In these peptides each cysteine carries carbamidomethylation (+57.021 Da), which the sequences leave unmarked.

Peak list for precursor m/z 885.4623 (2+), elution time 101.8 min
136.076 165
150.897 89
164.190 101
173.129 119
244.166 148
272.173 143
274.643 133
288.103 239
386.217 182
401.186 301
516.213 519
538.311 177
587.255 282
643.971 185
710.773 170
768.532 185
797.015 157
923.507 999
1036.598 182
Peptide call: (+42.01)-MNLDAFLPPMLVPNR - 99%
PTMs: acetylation on the N-terminus
Chemical formula: C80H128N20O21S2
Calculated monoisotopic mass: 1768.9004 Da
Explained intensity: 60%
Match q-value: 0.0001
Measured neutral mass: 1768.910 Da
Order not shown by the fragments: M1-N2, P8-V12, P13-R15
Matched peaks:
386.22,y3
923.51,y8
1036.60,y9
288.10,b2
401.19,b3
516.21,b4
587.26,b5

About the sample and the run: For digestion, trypsin was used. Ion dissociation was performed by HCD.